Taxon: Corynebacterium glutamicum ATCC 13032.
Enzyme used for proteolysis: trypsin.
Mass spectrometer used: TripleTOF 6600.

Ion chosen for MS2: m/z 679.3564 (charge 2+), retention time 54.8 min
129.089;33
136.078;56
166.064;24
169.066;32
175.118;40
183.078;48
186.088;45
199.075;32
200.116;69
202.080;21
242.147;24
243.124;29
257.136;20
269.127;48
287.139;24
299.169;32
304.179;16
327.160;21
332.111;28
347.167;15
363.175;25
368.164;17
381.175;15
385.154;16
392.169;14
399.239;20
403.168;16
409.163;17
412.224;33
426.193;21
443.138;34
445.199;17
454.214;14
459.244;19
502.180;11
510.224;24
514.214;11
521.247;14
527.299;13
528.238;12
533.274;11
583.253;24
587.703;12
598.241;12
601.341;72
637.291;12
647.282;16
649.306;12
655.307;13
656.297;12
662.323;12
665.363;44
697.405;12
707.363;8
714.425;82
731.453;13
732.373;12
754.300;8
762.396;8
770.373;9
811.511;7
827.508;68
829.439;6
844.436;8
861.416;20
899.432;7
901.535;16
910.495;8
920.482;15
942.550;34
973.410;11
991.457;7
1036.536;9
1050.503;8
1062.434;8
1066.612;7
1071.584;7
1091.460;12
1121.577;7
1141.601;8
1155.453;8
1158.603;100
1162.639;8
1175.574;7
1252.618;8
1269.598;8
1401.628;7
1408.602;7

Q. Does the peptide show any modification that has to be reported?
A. No, there is none to report.

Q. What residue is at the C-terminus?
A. R, arginine.

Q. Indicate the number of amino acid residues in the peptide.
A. It has 12 residues.

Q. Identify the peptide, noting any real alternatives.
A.
1. AQSEDILGQLQR (99%)

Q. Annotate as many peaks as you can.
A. 175.118 y1, 601.341 y5, 714.425 y6, 827.508 y7, 942.550 y8, 1071.584 y9, 1158.603 y10, 287.139 b3, 399.239 y3-17, 527.299 y4-17, 697.405 y6-17, 1141.601 y10-17, 183.078 b2-17, 269.127 b3-18, 299.169 internal-LGQ, 332.111 internal-SED

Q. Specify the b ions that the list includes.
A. b3.

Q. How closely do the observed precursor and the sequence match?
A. Calculation gives m/z 679.3571, hence an error of -1.1 ppm.

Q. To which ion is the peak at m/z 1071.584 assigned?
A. m/z 1071.584 represents y9, namely the last 9 residues (EDILGQLQR), charge 1+.